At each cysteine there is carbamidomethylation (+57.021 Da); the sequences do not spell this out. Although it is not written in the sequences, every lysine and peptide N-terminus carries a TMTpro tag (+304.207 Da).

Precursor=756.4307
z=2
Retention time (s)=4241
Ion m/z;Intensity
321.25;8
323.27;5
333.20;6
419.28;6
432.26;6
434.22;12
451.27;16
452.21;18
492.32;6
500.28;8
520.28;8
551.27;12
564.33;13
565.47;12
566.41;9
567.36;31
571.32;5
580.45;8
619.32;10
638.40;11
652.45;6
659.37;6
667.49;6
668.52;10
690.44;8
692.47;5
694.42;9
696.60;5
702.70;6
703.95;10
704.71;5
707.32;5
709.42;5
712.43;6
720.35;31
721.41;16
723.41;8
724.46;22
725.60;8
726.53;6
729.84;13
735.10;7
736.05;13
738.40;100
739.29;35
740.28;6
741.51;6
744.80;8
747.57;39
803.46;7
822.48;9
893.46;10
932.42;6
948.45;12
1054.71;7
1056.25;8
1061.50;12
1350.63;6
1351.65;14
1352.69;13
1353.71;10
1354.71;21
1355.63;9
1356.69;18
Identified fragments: 451.27 y1 +K; 580.45 y2 +E; 709.42 y3 +E; 822.48 y4 +L; 893.46 y5 +A; 419.28 b1 +N; 619.32 b3 +AE; 690.44 b4 +A; 803.46 b5 +L; 932.42 b6 +E; 1061.50 b7 +E; 434.22 y1-NH3; 692.47 y3-NH3; 747.57 precursor-H2O(2+)
Peptide: NAEALEEK
Match probability: 0.90
Modified residues: only the fixed ones
Formula: C53[13C]14H112N12[15N]4O22
Cleavages seen: 6 of 7
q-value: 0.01
Source protein: Protein diaphanous homolog 2 (DIAPH2, O60879)
Protein positions: 687-694
Neutral mass: 1510.847 Da

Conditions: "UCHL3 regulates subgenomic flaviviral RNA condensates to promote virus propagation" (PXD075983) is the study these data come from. The origin of the sample is Homo sapiens. Peptides were generated by digestion with trypsin. Instrument: Q Exactive HF, CID. Low-resolution MS/MS; allow 0.5 m/z on fragment masses.